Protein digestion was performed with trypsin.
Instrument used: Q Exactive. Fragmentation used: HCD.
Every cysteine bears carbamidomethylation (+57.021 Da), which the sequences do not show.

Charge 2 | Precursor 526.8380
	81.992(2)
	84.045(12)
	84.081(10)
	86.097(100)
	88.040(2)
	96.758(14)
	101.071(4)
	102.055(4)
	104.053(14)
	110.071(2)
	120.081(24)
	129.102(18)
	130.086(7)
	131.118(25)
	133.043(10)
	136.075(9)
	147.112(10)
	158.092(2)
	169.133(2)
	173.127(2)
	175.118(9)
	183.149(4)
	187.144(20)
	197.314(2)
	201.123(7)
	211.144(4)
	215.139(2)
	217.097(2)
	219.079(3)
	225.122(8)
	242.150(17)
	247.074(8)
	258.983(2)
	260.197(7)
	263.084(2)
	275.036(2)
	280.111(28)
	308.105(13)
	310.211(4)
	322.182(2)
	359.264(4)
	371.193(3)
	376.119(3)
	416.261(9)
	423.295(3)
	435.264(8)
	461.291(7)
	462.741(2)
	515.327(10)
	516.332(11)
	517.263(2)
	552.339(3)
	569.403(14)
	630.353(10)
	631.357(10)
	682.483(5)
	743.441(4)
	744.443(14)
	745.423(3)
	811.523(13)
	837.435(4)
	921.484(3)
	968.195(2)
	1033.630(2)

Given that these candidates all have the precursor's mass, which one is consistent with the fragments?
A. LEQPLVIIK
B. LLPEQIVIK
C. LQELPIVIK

LQELPIVIK, labeled C. b and y ion matches: 4 for A, 3 for B and 8 for C.

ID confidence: near certain
Peak identities: imm(E-H2O) at 84.045; imm(K-NH3) at 84.081; imm(L/I) at 86.097; imm(Q) at 101.071; imm(E) at 102.055; y1-H2O+ at 129.102; y1-NH3+ at 130.086; y1+ at 147.112; b2-NH3+ at 225.122; b2+ at 242.150; y2+ at 260.197; int PIV at 310.211; y3+ at 359.264; b3+ at 371.193; int LPIV at 423.295; y8-H2O++ at 461.291; y5+ at 569.403; y6+ at 682.483; y7+ at 811.523
Probably co-isolated: CFLDVGLAR/2 at m/z 525.77, with y1+ at 175.118; b2+ at 308.105; y4+ at 416.261; y5+ at 515.327; y6+ at 630.353; y7+ at 743.441